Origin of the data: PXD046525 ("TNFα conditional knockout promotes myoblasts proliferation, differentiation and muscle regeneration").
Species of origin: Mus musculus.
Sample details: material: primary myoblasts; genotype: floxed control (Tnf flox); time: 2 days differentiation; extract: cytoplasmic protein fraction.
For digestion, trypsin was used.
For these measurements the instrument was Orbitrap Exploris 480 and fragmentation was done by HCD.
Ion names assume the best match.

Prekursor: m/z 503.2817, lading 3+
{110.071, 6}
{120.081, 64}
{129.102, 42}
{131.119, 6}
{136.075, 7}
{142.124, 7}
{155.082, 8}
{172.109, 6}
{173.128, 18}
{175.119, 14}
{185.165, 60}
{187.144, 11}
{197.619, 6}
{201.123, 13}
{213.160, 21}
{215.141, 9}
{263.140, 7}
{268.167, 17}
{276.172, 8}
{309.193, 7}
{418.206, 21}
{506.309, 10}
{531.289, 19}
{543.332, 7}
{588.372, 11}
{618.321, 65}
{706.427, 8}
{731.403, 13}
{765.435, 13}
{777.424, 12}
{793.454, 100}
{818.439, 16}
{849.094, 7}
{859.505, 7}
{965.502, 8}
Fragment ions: {"120.081": "imm. F", "175.119": "y1+", "268.167": "int PGL", "276.172": "b2+", "418.206": "y3+", "531.289": "y4+", "543.332": "b5+", "618.321": "y5+", "731.403": "y6+", "777.424": "b7+", "818.439": "y7+", "965.502": "y8+"}
Best candidate: FKPGLFSLSLNER
Match probability: 99%
Competing matches: n/a
PTMs: none
Cleavages seen: 8 of 12
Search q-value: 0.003
Protein match: Acid ceramidase (Asah1, Q9WV54)
Protein positions: 213-225
Protein's organism: Mus musculus
Termini: one end was not made by the enzyme
Order taken from the database: F1-K2, P3-L5, N11-E12